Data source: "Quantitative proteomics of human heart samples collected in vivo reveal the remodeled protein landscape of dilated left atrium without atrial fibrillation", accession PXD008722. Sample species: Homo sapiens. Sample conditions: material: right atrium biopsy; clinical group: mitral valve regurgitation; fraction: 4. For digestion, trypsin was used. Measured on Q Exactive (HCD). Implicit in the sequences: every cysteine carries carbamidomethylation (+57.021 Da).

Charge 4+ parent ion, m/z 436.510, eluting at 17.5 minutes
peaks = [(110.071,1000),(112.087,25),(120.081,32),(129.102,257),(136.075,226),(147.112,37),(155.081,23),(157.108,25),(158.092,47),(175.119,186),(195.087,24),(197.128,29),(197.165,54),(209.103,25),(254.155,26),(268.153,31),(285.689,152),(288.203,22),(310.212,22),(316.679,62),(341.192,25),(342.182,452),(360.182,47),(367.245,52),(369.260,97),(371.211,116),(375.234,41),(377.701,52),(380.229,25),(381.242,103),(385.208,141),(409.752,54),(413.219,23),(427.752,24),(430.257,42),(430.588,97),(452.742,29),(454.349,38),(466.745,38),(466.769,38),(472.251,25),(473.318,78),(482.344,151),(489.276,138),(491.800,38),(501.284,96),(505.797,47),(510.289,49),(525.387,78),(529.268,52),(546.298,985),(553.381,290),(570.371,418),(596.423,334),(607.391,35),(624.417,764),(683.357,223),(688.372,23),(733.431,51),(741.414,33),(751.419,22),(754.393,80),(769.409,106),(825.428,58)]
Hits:
* KLPSRPPPHYPGIKR: fairly high, 90%
Mods: none
Molecular formula: C81H131N25O18
Theoretical neutral mass: 1742.0104 Da
Intensity explained: 30%
Bonds covered: 5 of 14
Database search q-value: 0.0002
Protein: Dysferlin (DYSF, O75923)
Organism: Homo sapiens
Measured neutral mass: 1742.011 Da
Residues the ladder does not order: K1-L2, P3-H9, G12-K14
Fragment assignments: y1 at 175.119; y4 at 473.318; y5 at 570.371; y5++ at 285.689; y6 at 733.431; y13++ at 751.419; y13+++ at 501.284; b9++ at 505.797; y1-H2O at 157.108; y1-NH3 at 158.092; b7-NH3++ at 380.229; PSR internal at 341.192; imm H at 110.071; imm R-NH3 at 112.087; imm Y at 136.075